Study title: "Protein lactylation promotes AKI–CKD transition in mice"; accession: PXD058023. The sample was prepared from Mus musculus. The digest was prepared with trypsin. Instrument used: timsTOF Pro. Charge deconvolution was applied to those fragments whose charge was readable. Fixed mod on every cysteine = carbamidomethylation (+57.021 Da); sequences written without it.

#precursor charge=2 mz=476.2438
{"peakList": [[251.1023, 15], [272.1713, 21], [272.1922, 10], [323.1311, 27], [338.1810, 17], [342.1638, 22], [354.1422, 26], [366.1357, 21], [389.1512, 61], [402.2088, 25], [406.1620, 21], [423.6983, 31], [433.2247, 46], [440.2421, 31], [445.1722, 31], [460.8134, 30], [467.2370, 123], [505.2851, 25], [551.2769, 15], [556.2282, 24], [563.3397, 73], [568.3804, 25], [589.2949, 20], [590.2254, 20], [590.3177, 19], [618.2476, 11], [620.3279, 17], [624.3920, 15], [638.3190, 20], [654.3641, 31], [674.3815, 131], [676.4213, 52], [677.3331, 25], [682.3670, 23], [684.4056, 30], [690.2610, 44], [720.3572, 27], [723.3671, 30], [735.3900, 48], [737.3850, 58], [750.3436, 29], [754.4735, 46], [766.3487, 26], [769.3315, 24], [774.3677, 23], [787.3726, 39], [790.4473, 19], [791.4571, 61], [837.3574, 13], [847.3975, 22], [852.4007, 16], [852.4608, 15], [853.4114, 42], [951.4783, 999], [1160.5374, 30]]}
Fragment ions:
* 563.3397 = y4
* 676.4213 = y5
* 791.4571 = y6
* 389.1512 = b3
* 787.3726 = b6-H2O
* 467.2370 = p-H2O^2
* 951.4783 = p
Plausible peptides:
* CDLTTK(+86.04)K 0.30
* CDLTTKK(+86.04) 0.10
These differ only in where the modification sits.
Observed mass: 950.473 Da